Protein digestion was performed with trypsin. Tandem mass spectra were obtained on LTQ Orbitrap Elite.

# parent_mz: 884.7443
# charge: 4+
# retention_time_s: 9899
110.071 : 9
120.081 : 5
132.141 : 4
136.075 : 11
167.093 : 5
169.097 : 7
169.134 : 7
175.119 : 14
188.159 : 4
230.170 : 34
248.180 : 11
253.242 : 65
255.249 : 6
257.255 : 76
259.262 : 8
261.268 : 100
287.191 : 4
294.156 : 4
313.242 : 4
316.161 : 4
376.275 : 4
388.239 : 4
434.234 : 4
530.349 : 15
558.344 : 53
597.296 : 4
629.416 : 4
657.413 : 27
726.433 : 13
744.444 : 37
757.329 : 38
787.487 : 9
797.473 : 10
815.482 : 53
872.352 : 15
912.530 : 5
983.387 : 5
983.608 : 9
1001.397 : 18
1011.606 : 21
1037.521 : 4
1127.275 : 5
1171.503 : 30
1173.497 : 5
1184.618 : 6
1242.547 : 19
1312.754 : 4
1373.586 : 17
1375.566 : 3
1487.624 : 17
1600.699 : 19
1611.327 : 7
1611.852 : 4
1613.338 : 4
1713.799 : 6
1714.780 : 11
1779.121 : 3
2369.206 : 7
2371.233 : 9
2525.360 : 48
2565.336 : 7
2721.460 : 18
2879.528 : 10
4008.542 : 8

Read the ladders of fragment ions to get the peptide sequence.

Precursor: m/z 884.7443; charge: 4+; neutral mass: 3534.948 Da.

y ladder, read from the C-terminal end, beginning with water plus a proton (19.018):
y1 175.119: +156.101 = R
y? 434.234: +259.115 = a gap consistent with C(+57.02) + V, or M + Q
y? 597.296: +163.062 = Y
y? 757.329: +160.033 = C(+57.02)
y? 872.352: +115.023 = D
y? 1001.397: +129.045 = E
y? 1171.503: +170.106 = a gap consistent with A + V, or G + L/I
y? 1242.547: +71.044 = A
y? 1373.586: +131.039 = M
y? 1487.624: +114.038 = N
y? 1600.699: +113.075 = L/I
y? 1713.799: +113.100 = L/I
y? 2525.360: +811.561 = an unread stretch
End of the y ladder to MH+: 1010.60 = an unread stretch

b-ion ladder, read starting at the N-terminus, from a single proton (1.007):
b1 287.191: +286.184 = G with the terminal +229.16
b2 388.239: +101.048 = T
b4 558.344: +170.105 = a gap consistent with A + V, or G + L/I
b5 657.413: +99.069 = V
b6 744.444: +87.031 = S
b7 815.482: +71.038 = A
b8 912.530: +97.048 = P
b9 1011.606: +99.076 = V

Reading, N- to C-terminus: (tmt)-GT[gap 170.105]VSAPV[gap 811.561]LLNMA[gap 170.106]EDC(cam)Y[gap 259.115]R (unresolved stretches are given as masses). Each L may be isoleucine.

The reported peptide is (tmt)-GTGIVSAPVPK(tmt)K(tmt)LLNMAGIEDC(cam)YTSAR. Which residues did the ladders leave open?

170.105 = GI (calculated 170.106)
811.561 = PK(tmt)K(tmt) (calculated 811.569)
170.106 = GI (calculated 170.106)
259.115 = TSA (calculated 259.117)
Calculated mass 3534.951 Da; observed 3534.948 Da.

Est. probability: 0.99
Identified fragments:
* 136.08 = immonium Y
* 169.10 = int AP
* 175.12 = y(1)
* 230.17 = cleaved tag
* 287.19 = b(1)
* 316.16 = y(3)-NH3
* 388.24 = b(2)
* 434.23 = y(4)
* 530.35 = a(4)
* 558.34 = b(4)
* 597.30 = y(5)
* 629.42 = a(5)
* 657.41 = b(5)
* 726.43 = b(6)-H2O
* 744.44 = b(6)
* 757.33 = y(6)
* 787.49 = a(7)
* 797.47 = b(7)-H2O
* 815.48 = b(7)
* 872.35 = y(7)
* 912.53 = b(8)
* 983.39 = y(8)-H2O
* 983.61 = a(9)
* 1001.40 = y(8)
* 1011.61 = b(9)
* 1171.50 = y(10)
* 1242.55 = y(11)
* 1373.59 = y(12)
* 1487.62 = y(13)
* 1600.70 = y(14)
* 1713.80 = y(15)
* 2525.36 = y(18)
* 2721.46 = y(20)
* 2879.53 = y(22)